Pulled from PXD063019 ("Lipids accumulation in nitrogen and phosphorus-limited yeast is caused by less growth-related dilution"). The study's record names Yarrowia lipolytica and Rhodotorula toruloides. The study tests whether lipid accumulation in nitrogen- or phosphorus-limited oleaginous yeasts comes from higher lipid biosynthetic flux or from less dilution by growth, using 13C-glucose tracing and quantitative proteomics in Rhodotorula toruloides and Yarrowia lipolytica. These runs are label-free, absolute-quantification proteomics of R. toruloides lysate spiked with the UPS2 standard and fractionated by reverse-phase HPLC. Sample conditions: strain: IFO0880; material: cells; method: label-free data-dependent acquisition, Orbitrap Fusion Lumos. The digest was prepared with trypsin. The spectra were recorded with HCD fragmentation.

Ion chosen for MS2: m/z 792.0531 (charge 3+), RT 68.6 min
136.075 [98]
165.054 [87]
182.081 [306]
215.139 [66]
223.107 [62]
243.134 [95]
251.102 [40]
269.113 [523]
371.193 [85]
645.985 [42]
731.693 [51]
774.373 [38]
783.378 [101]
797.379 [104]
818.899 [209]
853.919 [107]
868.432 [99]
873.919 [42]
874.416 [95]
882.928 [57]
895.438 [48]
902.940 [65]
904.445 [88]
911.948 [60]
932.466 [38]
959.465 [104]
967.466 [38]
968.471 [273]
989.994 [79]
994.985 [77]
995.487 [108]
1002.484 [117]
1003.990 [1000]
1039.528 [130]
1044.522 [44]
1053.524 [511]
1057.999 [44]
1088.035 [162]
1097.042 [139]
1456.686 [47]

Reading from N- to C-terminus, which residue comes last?
That is tyrosine (Y).

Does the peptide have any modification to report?
No, none.

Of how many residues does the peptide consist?
21 residues.

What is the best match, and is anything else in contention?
{"LEQPYQHVGFDAAHLTQAVSY": "99%"}

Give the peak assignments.
- b18^2, 1003.990
- y2, 269.113
- b19^2, 1053.524
- y1, 182.081
- b17^2, 968.471
- b20-H2O^2, 1088.035
- b20^2, 1097.042
- y18^2, 1002.484
- b8, 995.487
- b15^2, 853.919
- b14^2, 797.379
- b17-H2O^2, 959.465
- immonium Y, 136.075
- b2, 243.134
- b16^2, 904.445
- b3, 371.193
- b18-H2O^2, 994.985
- a2, 215.139
- b16-H2O^2, 895.438
- b13, 1456.686
- b19-H2O^2, 1044.522
- y19-NH3^2, 1057.999
- y2-H2O, 251.102

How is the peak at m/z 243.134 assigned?
m/z 243.134 represents b2, namely the first 2 residues (LE), charge 1+.

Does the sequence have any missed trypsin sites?
Missed cleavages: none.

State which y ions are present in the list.
y1, y2 and y18.

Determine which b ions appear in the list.
b2, b3, b8, b13, b14, b15, b16, b17, b18, b19 and b20.